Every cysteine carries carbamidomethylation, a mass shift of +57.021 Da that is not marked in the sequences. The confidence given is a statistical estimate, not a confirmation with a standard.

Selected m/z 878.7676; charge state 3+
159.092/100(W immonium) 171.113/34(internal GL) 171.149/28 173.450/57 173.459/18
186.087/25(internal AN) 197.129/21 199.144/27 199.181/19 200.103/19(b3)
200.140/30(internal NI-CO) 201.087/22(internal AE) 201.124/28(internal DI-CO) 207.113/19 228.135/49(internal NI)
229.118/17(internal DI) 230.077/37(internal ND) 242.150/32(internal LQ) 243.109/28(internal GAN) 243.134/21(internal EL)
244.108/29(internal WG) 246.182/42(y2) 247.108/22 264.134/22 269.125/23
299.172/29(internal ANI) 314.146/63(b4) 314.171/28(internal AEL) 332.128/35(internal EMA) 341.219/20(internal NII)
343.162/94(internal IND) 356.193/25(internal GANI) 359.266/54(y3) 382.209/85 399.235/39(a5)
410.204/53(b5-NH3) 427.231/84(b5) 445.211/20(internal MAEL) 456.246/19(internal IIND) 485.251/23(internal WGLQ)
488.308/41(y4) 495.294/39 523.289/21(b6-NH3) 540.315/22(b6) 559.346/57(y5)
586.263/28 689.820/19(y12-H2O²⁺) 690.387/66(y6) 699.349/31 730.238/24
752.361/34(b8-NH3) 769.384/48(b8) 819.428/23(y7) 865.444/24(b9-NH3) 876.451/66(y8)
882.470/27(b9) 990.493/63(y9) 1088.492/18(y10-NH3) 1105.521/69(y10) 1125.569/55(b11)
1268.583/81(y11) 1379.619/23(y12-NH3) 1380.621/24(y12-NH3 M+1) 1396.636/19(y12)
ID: AGANIINDIWGLQYDNGEMAELVK
Confidence in the match: almost certain, 99%
Elemental formula: C116H180N30O38S
Matched intensity: 80%
Organism: Fusobacterium nucleatum
Observed mass: 2633.281 Da
Order not fixed by the main ion series: A1-A3, N7-D8, W10-G11, V23-K24

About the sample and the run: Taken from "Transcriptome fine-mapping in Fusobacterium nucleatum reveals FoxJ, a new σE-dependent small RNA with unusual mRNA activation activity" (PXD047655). Biological source: Fusobacterium nucleatum subsp. nucleatum ATCC 23726. Digestion protease: trypsin. Precursors were fragmented using HCD; instrument: Orbitrap Fusion.